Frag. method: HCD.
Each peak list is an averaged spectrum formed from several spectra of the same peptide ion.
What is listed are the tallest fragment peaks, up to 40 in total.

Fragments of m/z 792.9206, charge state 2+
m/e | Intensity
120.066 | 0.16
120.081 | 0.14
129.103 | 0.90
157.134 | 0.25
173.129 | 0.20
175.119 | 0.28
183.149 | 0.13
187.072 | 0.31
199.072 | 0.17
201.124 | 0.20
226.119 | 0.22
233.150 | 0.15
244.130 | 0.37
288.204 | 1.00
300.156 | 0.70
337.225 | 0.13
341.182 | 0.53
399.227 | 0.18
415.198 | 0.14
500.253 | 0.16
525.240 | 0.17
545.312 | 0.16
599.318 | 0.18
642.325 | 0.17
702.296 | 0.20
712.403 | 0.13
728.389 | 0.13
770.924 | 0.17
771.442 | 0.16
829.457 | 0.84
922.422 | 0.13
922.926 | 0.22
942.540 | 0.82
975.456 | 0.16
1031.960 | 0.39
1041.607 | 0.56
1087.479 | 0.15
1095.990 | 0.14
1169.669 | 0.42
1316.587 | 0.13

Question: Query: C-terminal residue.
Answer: The residue is arginine (R).

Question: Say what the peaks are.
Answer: y(1) +R (175.12), y(2) +L (288.20), y(8) (829.46), y(9) +I (942.54), y(10) +V (1041.61), y(11) +Q (1169.67), int ADL (300.16)

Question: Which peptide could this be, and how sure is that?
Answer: GADK[+43.9898]QVIGQVAADLR, probability 99%

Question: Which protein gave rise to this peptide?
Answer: Large ribosomal subunit protein uL6 (rplF, P0AG55), residues 135 to 149.

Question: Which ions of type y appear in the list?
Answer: y1, y2, y8, y9, y10 and y11.

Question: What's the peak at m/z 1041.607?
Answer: The ion y(10) accounts for m/z 1041.607: the last 10 residues (VIGQVAADLR), charge 1+.